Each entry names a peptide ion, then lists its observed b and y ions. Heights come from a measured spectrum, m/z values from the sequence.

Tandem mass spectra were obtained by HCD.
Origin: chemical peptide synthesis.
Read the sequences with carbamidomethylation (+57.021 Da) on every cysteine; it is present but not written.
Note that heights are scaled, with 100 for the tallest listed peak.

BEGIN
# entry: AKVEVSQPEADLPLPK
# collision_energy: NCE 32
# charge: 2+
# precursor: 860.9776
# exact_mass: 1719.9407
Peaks
244.166 [100.0%] (y2)
979.546 [79.0%] (y9)
454.302 [57.0%] (y4)
1194.636 [43.0%] (y11)
200.139 [40.0%] (b2)
567.386 [39.0%] (y5)
299.208 [26.0%] (b3)
742.409 [25.0%] (b7)
527.319 [20.0%] (b5)
428.250 [19.0%] (b4)
1293.705 [17.0%] (y12)
147.113 [16.0%] (y1)
1422.747 [16.0%] (y13)
1267.653 [12.0%] (b12)
1154.569 [10.0%] (b11)
1107.604 [9.0%] (y10)
1521.816 [9.0%] (y14)
753.451 [8.0%] (y7)
1477.790 [8.0%] (b14)
614.351 [6.0%] (b6)
682.413 [6.0%] (y6)
357.250 [4.0%] (y3)
882.493 [4.0%] (y8)
577.788 [3.0%] (b11++)
825.459 [3.0%] (y15++)
END

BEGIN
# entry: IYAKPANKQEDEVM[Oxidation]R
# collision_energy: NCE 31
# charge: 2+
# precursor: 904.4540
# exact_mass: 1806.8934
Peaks
1332.621 [100.0%] (y11)
277.155 [76.1%] (b2)
348.192 [46.3%] (b3)
666.814 [34.3%] (y11++)
730.862 [28.4%] (y12++)
766.380 [23.9%] (y13++)
550.265 [20.9%] (y4)
847.912 [11.9%] (y14++)
175.119 [10.4%] (y1)
476.287 [9.0%] (b4)
665.292 [9.0%] (y5)
922.393 [9.0%] (y7)
1235.568 [9.0%] (y10)
421.223 [6.0%] (y3)
1050.488 [6.0%] (y8)
END

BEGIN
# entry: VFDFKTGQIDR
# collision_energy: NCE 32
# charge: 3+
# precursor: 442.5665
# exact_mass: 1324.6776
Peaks
689.358 [100.0%] (y6)
588.310 [41.0%] (y5)
175.119 [23.0%] (y1)
817.453 [21.0%] (y7)
409.230 [19.0%] (y7++)
482.764 [14.0%] (y8++)
540.278 [12.0%] (y9++)
613.812 [11.0%] (y10++)
403.230 [6.0%] (y3)
531.289 [6.0%] (y4)
964.521 [6.0%] (y8)
290.146 [4.0%] (y2)
247.144 [3.0%] (b2)
1079.548 [2.0%] (y9)
END

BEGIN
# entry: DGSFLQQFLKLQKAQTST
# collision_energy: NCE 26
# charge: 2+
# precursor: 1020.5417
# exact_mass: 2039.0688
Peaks
866.973 [100.0%] (b15++)
963.028 [96.0%] (y17++)
961.013 [68.0%] (b17++)
917.497 [62.0%] (b16++)
635.336 [51.0%] (y6)
1004.573 [42.0%] (y9)
876.479 [40.0%] (y8)
1036.510 [32.0%] (b9)
923.426 [31.0%] (b8)
763.394 [30.0%] (y7)
802.943 [27.0%] (b14++)
436.204 [26.0%] (y4)
817.467 [25.0%] (y14++)
520.240 [24.0%] (b5)
1117.658 [24.0%] (y10)
776.357 [22.0%] (b7)
648.299 [21.0%] (b6)
760.925 [20.0%] (y13++)
507.241 [18.0%] (y5)
1277.689 [18.0%] (b11)
891.001 [17.0%] (y15++)
1264.726 [15.0%] (y11)
407.156 [13.0%] (b4)
934.517 [13.0%] (y16++)
308.145 [9.0%] (y3)
1405.747 [9.0%] (b12)
1164.605 [8.0%] (b10)
767.425 [6.0%] (b13++)
1392.785 [6.0%] (y12)
260.088 [5.0%] (b3)
703.377 [4.0%] (b12++)
207.098 [3.0%] (y2)
696.896 [2.0%] (y12++)
END

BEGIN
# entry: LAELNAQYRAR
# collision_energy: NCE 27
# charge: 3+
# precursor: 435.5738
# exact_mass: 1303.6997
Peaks
560.797 [100.0%] (y9++)
596.315 [90.0%] (y10++)
496.275 [27.0%] (y8++)
185.128 [12.0%] (b2)
439.733 [12.0%] (y7++)
314.171 [3.0%] (b3)
382.712 [3.0%] (y6++)
175.119 [2.0%] (y1)
END